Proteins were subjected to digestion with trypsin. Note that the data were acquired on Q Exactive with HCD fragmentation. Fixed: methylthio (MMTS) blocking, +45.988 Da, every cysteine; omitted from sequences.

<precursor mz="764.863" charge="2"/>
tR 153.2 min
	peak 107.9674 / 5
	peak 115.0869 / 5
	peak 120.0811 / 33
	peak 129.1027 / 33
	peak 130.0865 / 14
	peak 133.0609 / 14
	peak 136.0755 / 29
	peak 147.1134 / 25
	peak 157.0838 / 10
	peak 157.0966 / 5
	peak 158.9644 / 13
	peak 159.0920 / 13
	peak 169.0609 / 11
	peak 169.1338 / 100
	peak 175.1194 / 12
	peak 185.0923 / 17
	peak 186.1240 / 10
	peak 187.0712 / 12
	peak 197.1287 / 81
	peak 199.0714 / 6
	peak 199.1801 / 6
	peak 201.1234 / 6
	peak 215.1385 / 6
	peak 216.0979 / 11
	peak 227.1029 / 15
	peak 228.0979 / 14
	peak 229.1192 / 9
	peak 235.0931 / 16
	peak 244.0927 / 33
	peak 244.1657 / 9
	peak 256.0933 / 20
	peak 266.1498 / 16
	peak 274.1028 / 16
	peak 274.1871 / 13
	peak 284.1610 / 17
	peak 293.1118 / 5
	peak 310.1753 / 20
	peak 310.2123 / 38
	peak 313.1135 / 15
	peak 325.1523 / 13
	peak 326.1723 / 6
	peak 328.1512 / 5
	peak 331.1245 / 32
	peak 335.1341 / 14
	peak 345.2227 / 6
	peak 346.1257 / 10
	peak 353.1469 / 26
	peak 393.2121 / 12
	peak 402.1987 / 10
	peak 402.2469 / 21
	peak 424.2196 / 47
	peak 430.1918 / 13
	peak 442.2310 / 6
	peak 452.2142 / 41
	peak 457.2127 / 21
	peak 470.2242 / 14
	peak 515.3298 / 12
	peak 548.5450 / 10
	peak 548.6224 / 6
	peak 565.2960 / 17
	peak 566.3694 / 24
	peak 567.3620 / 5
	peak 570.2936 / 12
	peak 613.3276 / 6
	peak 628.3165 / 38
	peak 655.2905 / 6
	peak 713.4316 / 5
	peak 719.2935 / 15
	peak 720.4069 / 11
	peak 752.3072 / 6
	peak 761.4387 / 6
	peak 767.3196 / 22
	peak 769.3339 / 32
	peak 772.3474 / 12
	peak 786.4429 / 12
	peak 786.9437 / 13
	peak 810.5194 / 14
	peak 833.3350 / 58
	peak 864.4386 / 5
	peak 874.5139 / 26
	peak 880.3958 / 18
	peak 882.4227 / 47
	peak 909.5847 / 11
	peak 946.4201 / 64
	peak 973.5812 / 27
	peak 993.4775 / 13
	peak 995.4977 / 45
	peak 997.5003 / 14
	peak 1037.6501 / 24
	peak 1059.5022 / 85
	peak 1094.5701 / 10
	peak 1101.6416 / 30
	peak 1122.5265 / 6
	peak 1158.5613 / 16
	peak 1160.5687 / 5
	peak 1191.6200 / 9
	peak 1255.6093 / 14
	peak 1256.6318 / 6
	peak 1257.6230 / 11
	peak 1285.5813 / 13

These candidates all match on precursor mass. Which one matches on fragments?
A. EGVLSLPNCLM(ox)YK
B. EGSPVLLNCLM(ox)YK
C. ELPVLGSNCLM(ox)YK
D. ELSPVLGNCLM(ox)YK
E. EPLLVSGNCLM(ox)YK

Option B. Ion types: b and y; matched: 7 for A, 13 for B, 6 for C, 6 for D and 7 for E.

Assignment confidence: 0.99
Fragment annotation: 129.1027 = y(1)-H2O; 130.0865 = y(1)-NH3; 136.0755 = imm(Y); 147.1134 = y(1); 169.0609 = b(2)-H2O; 187.0712 = b(2); 256.0933 = b(3)-H2O; 266.1498 = internal-SPV-H2O; 274.1028 = b(3); 284.1610 = internal-SPV; 310.1753 = y(2); 310.2123 = internal-PVL; 353.1469 = b(4)-H2O; 393.2121 = y(3)-CH4SO; 442.2310 = a(5); 452.2142 = b(5)-H2O; 457.2127 = y(3); 470.2242 = b(5); 565.2960 = b(6)-H2O; 570.2936 = y(4); 628.3165 = y(10)^2; 655.2905 = y(5)-CH4SO; 719.2935 = y(5); 769.3339 = y(6)-CH4SO; 833.3350 = y(6); 882.4227 = y(7)-CH4SO; 946.4201 = y(7); 995.4977 = y(8)-CH4SO; 1059.5022 = y(8); 1094.5701 = y(9)-CH4SO; 1158.5613 = y(9); 1191.6200 = y(10)-CH4SO